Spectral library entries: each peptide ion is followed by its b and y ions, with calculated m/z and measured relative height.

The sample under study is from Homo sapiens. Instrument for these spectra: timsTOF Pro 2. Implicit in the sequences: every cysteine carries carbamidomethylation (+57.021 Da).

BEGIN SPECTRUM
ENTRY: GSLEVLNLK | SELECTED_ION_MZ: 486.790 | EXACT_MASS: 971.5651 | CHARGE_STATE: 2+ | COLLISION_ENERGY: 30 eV
| m/z | abundance | label |
| ----- | ----- | ----- |
| 374.24 | 76.6 | y3 |
| 387.19 | 57.4 | b4 |
| 486.26 | 33.3 | b5 |
| 487.32 | 90.4 | y4 |
| 586.39 | 100.0 | y5 |
| 715.43 | 91.1 | y6 |
| 828.52 | 40.2 | y7 |
END SPECTRUM

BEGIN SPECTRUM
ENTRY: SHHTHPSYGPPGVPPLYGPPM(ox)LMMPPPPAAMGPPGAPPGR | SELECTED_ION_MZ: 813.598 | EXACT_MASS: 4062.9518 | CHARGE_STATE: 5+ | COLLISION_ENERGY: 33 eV
| m/z | abundance | label |
| ----- | ----- | ----- |
| 329.19 | 44.1 | y3 |
| 362.16 | 65.1 | b3 |
| 374.71 | 72.7 | y8^2 |
| 426.25 | 23.1 | y4 |
| 463.20 | 64.7 | b4 |
| 468.74 | 66.0 | y10^2 |
| 502.72 | 57.6 | b9^2 |
| 554.30 | 52.9 | y6 |
| 600.26 | 60.5 | b5 |
| 636.83 | 56.3 | y14^2 |
| 651.36 | 53.4 | y7 |
| 677.82 | 73.9 | b13^2 |
| 685.36 | 38.6 | y15^2 |
| 733.88 | 62.6 | y16^2 |
| 748.41 | 65.5 | y8 |
| 799.40 | 100.0 | y17^2 |
| 805.43 | 51.3 | y9 |
| 912.94 | 66.8 | b17^2 |
| 936.47 | 27.3 | y10 |
| 941.46 | 55.9 | b18^2 |
| 1004.43 | 46.6 | b9 |
| 1043.51 | 41.6 | y21^2 |
| 1175.60 | 51.7 | y13 |
| 1234.09 | 72.3 | b23^2 |
| 1299.61 | 46.2 | b24^2 |
| 1354.63 | 35.3 | b13 |
END SPECTRUM

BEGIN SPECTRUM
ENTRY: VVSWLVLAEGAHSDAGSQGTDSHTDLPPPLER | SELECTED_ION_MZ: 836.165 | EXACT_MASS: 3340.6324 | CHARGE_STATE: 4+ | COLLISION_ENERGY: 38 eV
| m/z | abundance | label |
| ----- | ----- | ----- |
| 286.18 | 42.4 | b3 |
| 417.25 | 60.7 | y3 |
| 472.26 | 45.2 | b4 |
| 585.34 | 40.0 | b5 |
| 587.81 | 67.2 | y10^2 |
| 611.35 | 29.7 | y5 |
| 631.33 | 46.2 | y11^2 |
| 631.85 | 100.0 | b12^2 |
| 684.41 | 24.5 | b6 |
| 688.84 | 46.9 | y12^2 |
| 708.40 | 76.2 | y6 |
| 797.49 | 29.3 | b7 |
| 821.49 | 41.7 | y7 |
| 840.42 | 10.0 | b17^2 |
| 868.53 | 30.7 | b8 |
| 936.51 | 57.9 | y8 |
| 997.57 | 12.8 | b9 |
| 1037.56 | 30.0 | y9 |
| 1237.56 | 44.8 | y24^2 |
| 1261.65 | 23.8 | y11 |
END SPECTRUM

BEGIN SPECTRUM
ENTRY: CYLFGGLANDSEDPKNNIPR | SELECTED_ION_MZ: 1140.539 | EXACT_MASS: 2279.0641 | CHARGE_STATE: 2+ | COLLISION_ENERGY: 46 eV
| m/z | abundance | label |
| ----- | ----- | ----- |
| 272.17 | 75.1 | y2 |
| 385.26 | 58.0 | y3 |
| 437.19 | 34.7 | b3 |
| 584.25 | 56.5 | b4 |
| 698.30 | 100.0 | b6 |
| 838.49 | 81.9 | y7 |
| 882.42 | 69.4 | b8 |
| 953.52 | 38.3 | y8 |
| 996.46 | 48.2 | b9 |
| 1169.59 | 56.0 | y10 |
| 1442.59 | 57.5 | b13 |
| 1469.70 | 86.0 | y13 |
END SPECTRUM

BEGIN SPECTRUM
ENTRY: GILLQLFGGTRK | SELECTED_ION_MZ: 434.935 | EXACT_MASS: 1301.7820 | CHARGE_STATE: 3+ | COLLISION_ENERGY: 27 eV
| m/z | abundance | label |
| ----- | ----- | ----- |
| 284.20 | 22.1 | b3 |
| 389.73 | 35.1 | y7^2 |
| 453.76 | 31.6 | y8^2 |
| 461.28 | 13.0 | y4 |
| 510.30 | 100.0 | y9^2 |
| 518.30 | 43.4 | y5 |
| 525.34 | 18.4 | b5 |
| 566.85 | 36.7 | y10^2 |
| 638.42 | 26.4 | b6 |
| 665.37 | 54.4 | y6 |
| 778.46 | 31.3 | y7 |
| 906.52 | 14.8 | y8 |
| 1019.60 | 19.5 | y9 |
END SPECTRUM

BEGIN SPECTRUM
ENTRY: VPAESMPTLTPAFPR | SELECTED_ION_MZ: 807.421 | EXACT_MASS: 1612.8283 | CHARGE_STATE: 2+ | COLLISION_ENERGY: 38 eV
| m/z | abundance | label |
| ----- | ----- | ----- |
| 268.17 | 53.1 | b3 |
| 397.21 | 51.9 | b4 |
| 484.24 | 61.1 | b5 |
| 587.33 | 40.1 | y5 |
| 615.28 | 64.1 | b6 |
| 688.38 | 53.4 | y6 |
| 801.46 | 31.3 | y7 |
| 813.38 | 31.7 | b8 |
| 902.51 | 15.6 | y8 |
| 999.56 | 100.0 | y9 |
| 1027.51 | 35.5 | b10 |
| 1346.68 | 26.0 | y12 |
| 1417.71 | 66.0 | y13 |
END SPECTRUM

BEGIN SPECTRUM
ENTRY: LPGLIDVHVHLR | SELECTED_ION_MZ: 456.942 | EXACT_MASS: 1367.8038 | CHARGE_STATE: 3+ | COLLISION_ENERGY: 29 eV
| m/z | abundance | label |
| ----- | ----- | ----- |
| 262.67 | 11.2 | y4^2 |
| 331.20 | 59.0 | y5^2 |
| 380.73 | 47.5 | y6^2 |
| 425.26 | 34.4 | y3 |
| 438.25 | 44.8 | y7^2 |
| 494.79 | 48.6 | y8^2 |
| 524.33 | 46.5 | y4 |
| 551.33 | 83.6 | y9^2 |
| 579.84 | 100.0 | y10^2 |
| 609.36 | 29.5 | b6 |
| 628.37 | 37.4 | y11^2 |
| 661.39 | 20.2 | y5 |
| 708.43 | 36.9 | b7 |
| 760.46 | 19.4 | y6 |
| 875.48 | 48.1 | y7 |
| 988.57 | 10.4 | y8 |
END SPECTRUM

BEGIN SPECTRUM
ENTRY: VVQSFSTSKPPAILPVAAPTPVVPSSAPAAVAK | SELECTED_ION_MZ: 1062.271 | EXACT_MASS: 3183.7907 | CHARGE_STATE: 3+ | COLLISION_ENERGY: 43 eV
| m/z | abundance | label |
| ----- | ----- | ----- |
| 556.35 | 100.0 | y6 |
| 561.30 | 27.5 | b5 |
| 597.35 | 64.6 | y13^2 |
| 671.87 | 65.0 | b13^2 |
| 696.40 | 90.4 | y15^2 |
| 714.41 | 47.5 | y8 |
| 731.92 | 72.9 | y16^2 |
| 776.94 | 67.1 | b15^2 |
| 826.47 | 40.0 | b16^2 |
| 836.41 | 52.5 | b8 |
| 861.99 | 42.1 | b17^2 |
| 865.50 | 40.4 | y19^2 |
| 897.51 | 44.6 | b18^2 |
| 898.50 | 74.6 | y10 |
| 922.04 | 52.1 | y20^2 |
| 964.51 | 51.7 | b9 |
| 996.56 | 39.2 | b20^2 |
| 997.57 | 27.9 | y11 |
| 1111.15 | 53.3 | y24^2 |
| 1144.16 | 35.0 | b23^2 |
| 1193.69 | 25.4 | y13 |
| 1294.74 | 32.9 | y14 |
| 1312.75 | 43.3 | y28^2 |
| 1391.79 | 41.7 | y15 |
| 1455.82 | 10.4 | b14 |
| 1462.83 | 32.1 | y16 |
END SPECTRUM